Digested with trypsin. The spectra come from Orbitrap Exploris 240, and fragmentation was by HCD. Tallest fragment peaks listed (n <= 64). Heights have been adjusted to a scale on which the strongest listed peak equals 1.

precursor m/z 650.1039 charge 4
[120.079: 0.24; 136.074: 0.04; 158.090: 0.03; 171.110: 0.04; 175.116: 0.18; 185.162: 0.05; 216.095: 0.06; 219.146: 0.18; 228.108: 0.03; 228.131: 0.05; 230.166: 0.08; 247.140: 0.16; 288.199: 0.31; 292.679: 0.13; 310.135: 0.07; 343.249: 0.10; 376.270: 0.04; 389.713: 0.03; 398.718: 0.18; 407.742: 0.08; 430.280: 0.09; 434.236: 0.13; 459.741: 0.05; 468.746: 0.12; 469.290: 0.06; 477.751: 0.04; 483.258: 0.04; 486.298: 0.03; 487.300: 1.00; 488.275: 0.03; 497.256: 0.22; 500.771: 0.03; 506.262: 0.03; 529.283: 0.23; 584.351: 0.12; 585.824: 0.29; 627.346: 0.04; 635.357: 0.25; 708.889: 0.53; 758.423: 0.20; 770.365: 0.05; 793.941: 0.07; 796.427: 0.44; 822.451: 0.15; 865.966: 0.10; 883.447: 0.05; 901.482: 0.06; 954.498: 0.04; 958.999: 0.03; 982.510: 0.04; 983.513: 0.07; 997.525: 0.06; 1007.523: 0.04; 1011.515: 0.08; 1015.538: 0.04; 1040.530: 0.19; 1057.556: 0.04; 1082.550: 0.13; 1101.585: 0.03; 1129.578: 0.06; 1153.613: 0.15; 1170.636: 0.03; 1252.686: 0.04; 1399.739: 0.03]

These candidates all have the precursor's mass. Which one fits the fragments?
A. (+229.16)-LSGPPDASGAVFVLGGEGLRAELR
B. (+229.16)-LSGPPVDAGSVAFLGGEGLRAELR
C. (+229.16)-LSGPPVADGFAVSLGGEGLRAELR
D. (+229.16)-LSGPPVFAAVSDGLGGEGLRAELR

The answer is A, (+229.16)-LSGPPDASGAVFVLGGEGLRAELR.

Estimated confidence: 0.99
Assignments:
ion	m/z
Imm-F	120.08
y1-NH3	158.09
internal AV	171.11
y1	175.12
internal ASG	216.10
internal VF-CO	219.15
internal GAV	228.13
intact tag	230.17
internal VF	247.14
y2	288.20
internal PPD	310.14
b1	343.25
y7++	407.74
b2	430.28
b3-H2O	469.29
b3	487.30
y4	488.28
y9++	500.77
y10++	529.28
b4	584.35
y11++	585.82
y5-NH3	627.35
y12++	635.36
y13++	708.89
y14++	758.42
y15++	793.94
b6	796.43
y16++	822.45
y17++	865.97
y18++	901.48
b8	954.50
y19++	959.00
y9-NH3	983.51
y20++	1007.52
b9	1011.52
y10-NH3	1040.53
y10	1057.56
b10	1082.55
y11-NH3	1153.61
y11	1170.64
y12-NH3	1252.69
y13-NH3	1399.74